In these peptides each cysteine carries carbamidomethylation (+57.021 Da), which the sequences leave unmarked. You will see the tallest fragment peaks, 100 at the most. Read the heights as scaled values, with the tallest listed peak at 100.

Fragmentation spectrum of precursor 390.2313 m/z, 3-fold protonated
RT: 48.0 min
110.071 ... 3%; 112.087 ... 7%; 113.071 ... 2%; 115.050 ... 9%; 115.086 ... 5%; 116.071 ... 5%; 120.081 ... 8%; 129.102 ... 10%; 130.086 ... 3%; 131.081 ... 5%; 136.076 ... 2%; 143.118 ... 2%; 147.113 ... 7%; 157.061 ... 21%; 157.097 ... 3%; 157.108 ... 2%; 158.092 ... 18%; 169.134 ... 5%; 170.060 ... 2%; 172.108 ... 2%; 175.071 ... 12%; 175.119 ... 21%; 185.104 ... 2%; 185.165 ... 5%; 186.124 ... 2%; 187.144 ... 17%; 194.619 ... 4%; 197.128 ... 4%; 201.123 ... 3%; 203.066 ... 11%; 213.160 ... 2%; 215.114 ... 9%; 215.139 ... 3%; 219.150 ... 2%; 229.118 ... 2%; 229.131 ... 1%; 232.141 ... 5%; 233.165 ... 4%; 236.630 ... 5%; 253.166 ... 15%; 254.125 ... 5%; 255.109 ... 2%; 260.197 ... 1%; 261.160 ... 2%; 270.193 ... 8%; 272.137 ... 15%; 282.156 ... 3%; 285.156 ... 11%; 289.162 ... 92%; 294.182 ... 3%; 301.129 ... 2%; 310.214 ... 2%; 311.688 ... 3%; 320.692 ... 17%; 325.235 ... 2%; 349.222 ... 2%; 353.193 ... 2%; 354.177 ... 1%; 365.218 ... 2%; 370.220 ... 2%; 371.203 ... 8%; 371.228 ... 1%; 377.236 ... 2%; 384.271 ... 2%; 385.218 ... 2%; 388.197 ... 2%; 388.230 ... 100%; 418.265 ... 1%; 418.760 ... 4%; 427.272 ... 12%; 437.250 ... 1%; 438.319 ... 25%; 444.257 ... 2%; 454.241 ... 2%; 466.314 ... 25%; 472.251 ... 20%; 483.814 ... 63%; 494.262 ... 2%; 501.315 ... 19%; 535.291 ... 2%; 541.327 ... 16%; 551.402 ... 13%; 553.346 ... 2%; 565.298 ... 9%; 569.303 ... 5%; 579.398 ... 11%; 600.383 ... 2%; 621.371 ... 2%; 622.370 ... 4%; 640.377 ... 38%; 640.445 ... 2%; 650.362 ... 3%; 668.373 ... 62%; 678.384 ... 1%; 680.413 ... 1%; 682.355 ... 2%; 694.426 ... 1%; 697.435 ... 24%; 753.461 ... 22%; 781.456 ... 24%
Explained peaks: y1 +R at 175.119, y2 +G at 232.141, y3 +G at 289.162, y4 +V at 388.230, y4²⁺ at 194.619, y5 +I at 501.315, y6 +V at 600.383, y7 +P at 697.435, y7²⁺ at 349.222, y8²⁺ +R at 427.272, y9²⁺ +I at 483.814, y10²⁺ +D at 541.327, b2 +SD at 203.066, b4 +IR at 472.251, b4²⁺ at 236.630, b5 +P at 569.303, b5²⁺ at 285.156, b6 +V at 668.373, b7 +I at 781.456, y1-H2O at 157.108, y1-NH3 at 158.092, y2-NH3 at 215.114, y3-NH3 at 272.137, y4-H2O at 370.220, y4-NH3 at 371.203, y7-NH3 at 680.413, y8-NH3²⁺ at 418.760, b4-H2O at 454.241, b6-H2O at 650.362, a2 at 175.071, a4 at 444.257, a6 at 640.377, a7 at 753.461, int(GG) at 115.050, int(VG-CO) at 129.102, int(VG) at 157.097, int(PV-CO) at 169.134, int(VI-CO) at 185.165, int(PV) at 197.128, int(DI-CO) at 201.123, int(VI) at 213.160, int(DI) at 229.118, int(IR) at 270.193, int(PVI) at 310.214, int(DIR) at 385.218, int(IRPV) at 466.314, imm(R-NH3) at 112.087
Top candidate: SDIRPVIVGGR
ID confidence: 99%
Mods: none; Theoretical neutral mass: 1167.6724 Da; Precursor mass error: -0.3 ppm; Backbone bonds with an ion: 10 of 10

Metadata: Protease: trypsin. Run on Orbitrap Exploris 480, fragmented with HCD.